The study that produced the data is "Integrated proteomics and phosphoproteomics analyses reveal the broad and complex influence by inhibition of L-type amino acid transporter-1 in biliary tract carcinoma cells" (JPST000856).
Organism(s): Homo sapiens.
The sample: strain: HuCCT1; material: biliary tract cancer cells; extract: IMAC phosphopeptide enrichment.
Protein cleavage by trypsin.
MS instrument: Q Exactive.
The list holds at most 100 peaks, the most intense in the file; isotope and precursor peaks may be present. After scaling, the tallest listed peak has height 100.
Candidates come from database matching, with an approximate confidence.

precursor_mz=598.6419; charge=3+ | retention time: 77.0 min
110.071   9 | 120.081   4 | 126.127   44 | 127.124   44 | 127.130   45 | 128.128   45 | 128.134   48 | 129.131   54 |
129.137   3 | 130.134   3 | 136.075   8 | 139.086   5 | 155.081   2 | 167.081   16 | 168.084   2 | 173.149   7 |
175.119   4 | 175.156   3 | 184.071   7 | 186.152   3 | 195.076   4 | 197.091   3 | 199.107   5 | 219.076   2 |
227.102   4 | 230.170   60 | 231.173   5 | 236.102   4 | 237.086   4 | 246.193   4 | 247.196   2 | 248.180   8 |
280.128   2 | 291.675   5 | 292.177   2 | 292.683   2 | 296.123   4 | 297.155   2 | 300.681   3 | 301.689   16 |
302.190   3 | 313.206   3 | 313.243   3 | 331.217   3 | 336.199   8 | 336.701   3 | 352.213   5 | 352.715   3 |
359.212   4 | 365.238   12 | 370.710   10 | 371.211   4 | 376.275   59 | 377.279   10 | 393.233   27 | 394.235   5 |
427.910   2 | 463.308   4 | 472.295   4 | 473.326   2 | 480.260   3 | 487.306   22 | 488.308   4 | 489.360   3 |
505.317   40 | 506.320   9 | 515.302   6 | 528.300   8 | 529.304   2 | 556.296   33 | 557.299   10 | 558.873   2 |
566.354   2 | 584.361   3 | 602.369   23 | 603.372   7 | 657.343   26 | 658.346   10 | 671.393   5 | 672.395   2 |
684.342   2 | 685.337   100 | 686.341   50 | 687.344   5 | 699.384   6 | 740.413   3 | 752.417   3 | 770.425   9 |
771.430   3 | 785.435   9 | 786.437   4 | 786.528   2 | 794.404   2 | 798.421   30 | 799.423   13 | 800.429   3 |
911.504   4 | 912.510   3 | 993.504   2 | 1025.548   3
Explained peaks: 376.28 y(1), 505.32 y(2), 602.37 y(3), 301.69 y(3)++, 393.23 b(1), 556.30 b(2), 685.34 b(3), 798.42 b(4), 911.50 b(5), 1025.55 b(6), 487.31 y(2)-H2O, 584.36 y(3)-H2O, 292.68 y(3)-H2O++, 671.39 y(4)-H3PO4, 336.20 y(4)-H3PO4++, 785.44 y(5)-H3PO4, 365.24 a(1), 528.30 a(2), 657.34 a(3), 770.43 a(4), 199.11 internal PE-CO, 227.10 internal PE, 136.08 imm(Y), 230.17 intact tag, 126.13 tag reporter, 127.12 tag reporter, 127.13 tag reporter, 128.13 tag reporter, 128.13 tag reporter, 129.13 tag reporter, 129.14 tag reporter, 130.13 tag reporter, 231.17 intact tag isotope, 302.19 y(3)++ isotope, 336.70 y(4)-H3PO4++ isotope, 377.28 y(1) isotope, 394.24 b(1) isotope, 488.31 y(2)-H2O isotope, 506.32 y(2) isotope, 529.30 a(2) isotope, 557.30 b(2) isotope, 603.37 y(3) isotope, 658.35 a(3) isotope, 672.40 y(4)-H3PO4 isotope, 686.34 b(3) isotope, 687.34 b(3) 2nd isotope, 771.43 a(4) isotope, 786.44 y(5)-H3PO4 isotope, 799.42 b(4) isotope, 800.43 b(4) 2nd isotope, 912.51 b(5) isotope
Possible sequences: {"(tmt)-YYEILNS(ph)PEK(tmt)": "very strong, 99%"}
Modified residues: a TMT 6/10/11-plex tag on the N-terminus, phosphorylation on S7 and a TMT 6/10/11-plex tag on K10; Molecular formula: C74[13C]8H127N14[15N]2O26P; Calculated monoisotopic mass: 1792.9054 Da; Error: -0.9 ppm; Share of listed intensity explained: 83%; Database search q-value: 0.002; Measured neutral mass: 1792.904 Da; Termini: one end was not made by the enzyme